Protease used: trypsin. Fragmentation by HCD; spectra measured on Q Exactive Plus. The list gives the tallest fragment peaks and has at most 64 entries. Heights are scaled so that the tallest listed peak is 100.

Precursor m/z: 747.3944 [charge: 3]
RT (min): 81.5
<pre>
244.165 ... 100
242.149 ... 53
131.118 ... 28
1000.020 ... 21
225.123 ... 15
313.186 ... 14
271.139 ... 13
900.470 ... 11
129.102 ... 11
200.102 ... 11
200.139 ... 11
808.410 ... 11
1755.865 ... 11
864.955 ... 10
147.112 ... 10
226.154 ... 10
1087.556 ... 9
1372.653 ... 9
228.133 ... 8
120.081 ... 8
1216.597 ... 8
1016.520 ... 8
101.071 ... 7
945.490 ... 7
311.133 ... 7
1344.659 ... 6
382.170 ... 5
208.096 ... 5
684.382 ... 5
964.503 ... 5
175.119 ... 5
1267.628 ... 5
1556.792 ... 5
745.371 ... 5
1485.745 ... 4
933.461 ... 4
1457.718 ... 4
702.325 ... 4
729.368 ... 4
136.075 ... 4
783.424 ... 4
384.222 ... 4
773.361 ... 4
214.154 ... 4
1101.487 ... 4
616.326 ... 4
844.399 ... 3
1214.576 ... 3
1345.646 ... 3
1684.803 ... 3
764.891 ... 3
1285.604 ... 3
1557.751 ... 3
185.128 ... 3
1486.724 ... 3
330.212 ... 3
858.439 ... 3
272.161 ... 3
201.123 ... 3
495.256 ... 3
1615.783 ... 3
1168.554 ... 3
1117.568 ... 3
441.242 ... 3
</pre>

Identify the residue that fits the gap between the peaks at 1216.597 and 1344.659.
The difference is 128.062, which corresponds to glutamine (Q), residue mass 128.059.

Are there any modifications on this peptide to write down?
No, nothing to report.

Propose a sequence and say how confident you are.
#1 LQAQALSALQEAASIEKEDPK, probability 99%

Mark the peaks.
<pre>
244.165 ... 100 y2
242.149 ... 53 b2
131.118 ... 28 ?
1000.020 ... 21 y19(2+)
225.123 ... 15 b2-NH3
313.186 ... 14 b3
271.139 ... 13 internal AQA
900.470 ... 11 y17(2+)
129.102 ... 11 y1-H2O
200.102 ... 11 internal QA
200.139 ... 11 ?
808.410 ... 11 y15(2+)
1755.865 ... 11 ?
864.955 ... 10 y16(2+)
147.112 ... 10 y1
226.154 ... 10 y2-H2O
1087.556 ... 9 y10
1372.653 ... 9 ?
228.133 ... 8 ?
120.081 ... 8 ?
1216.597 ... 8 y11
1016.520 ... 8 y9
101.071 ... 7 immonium Q
945.490 ... 7 y8
311.133 ... 7 ?
1344.659 ... 6 y12
382.170 ... 5 ?
208.096 ... 5 ?
684.382 ... 5 ?
964.503 ... 5 y18(2+)
175.119 ... 5 ?
1267.628 ... 5 ?
1556.792 ... 5 ?
745.371 ... 5 y6
1485.745 ... 4 ?
933.461 ... 4 ?
1457.718 ... 4 ?
702.325 ... 4 ?
729.368 ... 4 y13(2+)
136.075 ... 4 ?
783.424 ... 4 b8
384.222 ... 4 internal AQAL
773.361 ... 4 ?
214.154 ... 4 a2
1101.487 ... 4 ?
616.326 ... 4 y5
844.399 ... 3 ?
1214.576 ... 3 ?
1345.646 ... 3 ?
1684.803 ... 3 ?
764.891 ... 3 y14(2+)
1285.604 ... 3 ?
1557.751 ... 3 ?
185.128 ... 3 internal AL
1486.724 ... 3 ?
330.212 ... 3 ?
858.439 ... 3 ?
272.161 ... 3 internal ALS
201.123 ... 3 internal LS
495.256 ... 3 b5-NH3
1615.783 ... 3 ?
1168.554 ... 3 ?
1117.568 ... 3 ?
441.242 ... 3 b4
</pre>

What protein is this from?
Uncharacterized protein (AXG93_1862s1080, A0A176W9B3), residues 420 to 440 (other genes whose proteins hold it: 1).

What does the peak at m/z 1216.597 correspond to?
The signal at m/z 1216.597 is annotated y11: the last 11 residues (EAASIEKEDPK), charge 1+.